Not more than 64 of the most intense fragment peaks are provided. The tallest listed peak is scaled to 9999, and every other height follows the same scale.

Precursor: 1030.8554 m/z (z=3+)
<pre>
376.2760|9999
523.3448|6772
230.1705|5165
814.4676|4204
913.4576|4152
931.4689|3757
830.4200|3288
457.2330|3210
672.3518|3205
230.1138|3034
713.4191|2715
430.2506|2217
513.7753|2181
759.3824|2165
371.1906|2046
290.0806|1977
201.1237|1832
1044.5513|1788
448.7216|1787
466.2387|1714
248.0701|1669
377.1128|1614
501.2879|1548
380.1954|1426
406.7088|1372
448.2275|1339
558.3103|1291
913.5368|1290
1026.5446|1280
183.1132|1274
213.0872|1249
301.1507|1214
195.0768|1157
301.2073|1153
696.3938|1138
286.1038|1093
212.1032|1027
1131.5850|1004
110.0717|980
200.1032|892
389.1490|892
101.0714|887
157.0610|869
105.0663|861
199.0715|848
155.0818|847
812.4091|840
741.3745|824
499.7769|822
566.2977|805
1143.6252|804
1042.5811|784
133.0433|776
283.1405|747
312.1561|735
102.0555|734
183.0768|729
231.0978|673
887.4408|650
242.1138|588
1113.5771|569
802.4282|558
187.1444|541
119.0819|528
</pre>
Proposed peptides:
#1 [TMT6plex]-AEAGNSATLSC[Carbamidomethyl]EVTQAQTEVTW[Trp->Kynurenin]FK[TMT6plex] (fairly confident, 90%)
Modifications: a TMT 6/10/11-plex tag on the N-terminus, carbamidomethylation on C11, oxidation to kynurenine on W22 and a TMT 6/10/11-plex tag on K24; Formula: C127[13C]8H214N32[15N]2O46S; Calculated monoisotopic mass: 3089.5381 Da; Error: +2.0 ppm; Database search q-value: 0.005; Protein: Obscurin (Obscn, A2AAJ9); Location: 875-898; Precursor neutral mass: 3089.544 Da; Order not fixed by the main ion series: C11-Q17
Marked peaks: 376.28 y1+, 523.34 y2+, 713.42 y3+, 814.47 y4+, 913.54 y5+, 1042.58 y6+, 1143.63 y7+, 301.21 b1+, 430.25 b2+, 501.29 b3+, 558.31 b4+, 672.35 b5+, 759.38 b6+, 830.42 b7+, 931.47 b8+, 1044.55 b9+, 1131.59 b10+, 696.39 y3-NH3+, 741.37 b6-H2O+, 812.41 b7-H2O+, 913.46 b8-H2O+, 1026.54 b9-H2O+, 1113.58 b10-H2O+, 802.43 a7+, 183.11 internal LS-H2O, 200.10 internal QA, 201.12 internal LS, 212.10 internal TQ-H2O, 213.09 internal TE-H2O, 230.11 internal TQ, 231.10 internal TE, 248.07 internal SC[Carbamidomethyl], 283.14 internal TQA-H2O, 290.08 internal C[Carbamidomethyl]E, 301.15 internal TQA, 377.11 internal SC[Carbamidomethyl]E, 389.15 internal C[Carbamidomethyl]EV, 101.07 Q immonium, 102.06 E immonium, 133.04 C(cam) immonium, 230.17 intact tag

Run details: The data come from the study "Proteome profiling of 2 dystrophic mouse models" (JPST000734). organism=Mus musculus. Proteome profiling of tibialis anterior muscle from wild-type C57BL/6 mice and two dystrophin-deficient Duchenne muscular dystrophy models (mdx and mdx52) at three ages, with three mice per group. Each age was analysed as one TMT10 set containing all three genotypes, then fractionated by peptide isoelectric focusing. Sample conditions: strain: C57BL/6 background; material: tibialis anterior muscle; health: mixed: healthy and Duchenne muscular dystrophy models; time: 16 weeks of age; multiplexed genotypes: wild type, mdx, mdx52 (3 mice each); fraction: IEF fraction 31. The digestion used trypsin. Recorded with HCD fragmentation (instrument: Q Exactive).